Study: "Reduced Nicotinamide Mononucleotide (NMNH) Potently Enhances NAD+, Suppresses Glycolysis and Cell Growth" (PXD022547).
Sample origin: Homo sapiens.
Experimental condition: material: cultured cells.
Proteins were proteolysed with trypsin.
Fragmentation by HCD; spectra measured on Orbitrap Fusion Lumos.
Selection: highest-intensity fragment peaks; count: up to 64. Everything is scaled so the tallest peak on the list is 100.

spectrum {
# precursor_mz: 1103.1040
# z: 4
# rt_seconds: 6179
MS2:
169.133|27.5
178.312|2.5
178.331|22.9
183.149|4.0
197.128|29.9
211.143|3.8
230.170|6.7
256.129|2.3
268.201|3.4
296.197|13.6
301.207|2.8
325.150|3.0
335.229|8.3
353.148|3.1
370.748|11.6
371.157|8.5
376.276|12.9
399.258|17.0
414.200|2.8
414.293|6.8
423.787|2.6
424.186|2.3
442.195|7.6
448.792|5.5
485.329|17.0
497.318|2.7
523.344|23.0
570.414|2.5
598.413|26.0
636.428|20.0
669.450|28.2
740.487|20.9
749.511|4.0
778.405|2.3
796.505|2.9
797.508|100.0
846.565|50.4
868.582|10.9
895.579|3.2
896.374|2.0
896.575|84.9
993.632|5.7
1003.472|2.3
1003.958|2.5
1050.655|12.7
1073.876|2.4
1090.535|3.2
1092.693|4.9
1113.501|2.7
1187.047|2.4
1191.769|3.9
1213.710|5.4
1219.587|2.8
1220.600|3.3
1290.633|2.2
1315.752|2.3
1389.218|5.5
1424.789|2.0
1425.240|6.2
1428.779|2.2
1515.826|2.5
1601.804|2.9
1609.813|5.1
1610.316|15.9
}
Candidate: [+229.1629]-AIAIAAGVPVVPGTDAPITSLHEAHEFSNTYGFPIIFK[+229.1629]
Reliability: 0.99
Mods: a TMT 6/10/11-plex tag on the N-terminus and a TMT 6/10/11-plex tag on K38 | Chemical formula: C201[13C]8H320N46[15N]2O56 | Calculated mass: 4408.3877 Da | Precursor mass error: -0.2 ppm | Bonds covered: 20 of 37 | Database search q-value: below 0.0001 | Observed mass: 4408.387 Da
Annotated peaks:
mz,ion
169.133,int. VP-CO
183.149,int. PI-CO
197.128,int. VP
211.143,int. PI
230.170,intact tag
256.129,int. PGT
296.197,int. VPV
301.207,b1
371.157,int. PGTD
376.276,y1
414.293,b2
423.787,y5++
442.195,int. PGTDA
485.329,b3
497.318,y6++
523.344,y2
570.414,a4
598.413,b4
636.428,y3
669.450,b5
740.487,b6
749.511,y4
797.508,b7
846.565,y5
868.582,a8
896.575,b8
993.632,b9
1050.655,y7
1092.693,b10
1191.769,b11
1213.710,y8
1389.218,y22++
1609.813,y27++
1610.316,y27++ iso1